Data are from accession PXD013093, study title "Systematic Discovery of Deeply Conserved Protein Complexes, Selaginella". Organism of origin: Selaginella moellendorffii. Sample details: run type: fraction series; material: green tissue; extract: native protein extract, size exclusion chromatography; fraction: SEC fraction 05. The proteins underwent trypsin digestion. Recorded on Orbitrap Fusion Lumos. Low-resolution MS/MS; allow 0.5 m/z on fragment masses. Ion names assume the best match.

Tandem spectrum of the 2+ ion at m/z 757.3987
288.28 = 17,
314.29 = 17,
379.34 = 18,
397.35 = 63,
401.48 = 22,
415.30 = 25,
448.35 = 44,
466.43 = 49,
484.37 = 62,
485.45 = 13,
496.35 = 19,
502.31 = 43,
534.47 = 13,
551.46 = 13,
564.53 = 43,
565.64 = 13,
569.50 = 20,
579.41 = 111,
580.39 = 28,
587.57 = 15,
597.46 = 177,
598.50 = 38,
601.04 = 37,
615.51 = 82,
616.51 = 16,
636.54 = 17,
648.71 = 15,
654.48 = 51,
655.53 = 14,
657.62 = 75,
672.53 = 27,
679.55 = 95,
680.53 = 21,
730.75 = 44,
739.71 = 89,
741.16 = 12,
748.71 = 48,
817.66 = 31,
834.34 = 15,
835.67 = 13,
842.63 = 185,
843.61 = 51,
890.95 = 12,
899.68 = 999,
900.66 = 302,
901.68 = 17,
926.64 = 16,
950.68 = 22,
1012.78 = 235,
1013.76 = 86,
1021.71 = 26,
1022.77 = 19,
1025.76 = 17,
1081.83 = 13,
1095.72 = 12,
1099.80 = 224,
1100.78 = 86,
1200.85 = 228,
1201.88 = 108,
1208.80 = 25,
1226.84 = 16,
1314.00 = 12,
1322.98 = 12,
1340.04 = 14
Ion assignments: y3 401.48 | y4 564.53 | y5 679.55 | y6 842.63 | y7 899.68 | y8 1012.78 | y9 1099.80 | y10 1200.85 | y10^2+ 601.04 | y11^2+ 657.62 | b4 415.30 | b5 502.31 | b6 615.51 | b7 672.53 | b9 950.68 | b4-H2O 397.35 | b5-H2O 484.37 | b6-H2O 597.46 | b7-H2O 654.48 | b8-H2O 817.66 | b11-H2O 1208.80 | p-H2O^2+ 748.71 | b5-H2O iso1 485.45 | y4 iso1 565.64 | b6-H2O iso1 598.50 | b6 iso1 616.51 | b7-H2O iso1 655.53 | y5 iso1 680.53 | y6 iso1 843.61 | y7 iso1 900.66 | y8 iso1 1013.76 | y9 iso1 1100.78 | y10 iso1 1201.88
Leading candidate: EAITSIGYDYILR (prob. 99%)
Mods: none
Mass error: +0.3 ppm
Share of listed intensity explained: 82%
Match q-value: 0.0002
Protein match: Mitochondrial import receptor subunit TOM40-1 (SELMODRAFT_180110, D8QNZ8)
Taxon: Selaginella moellendorffii
Neutral mass: 1512.783 Da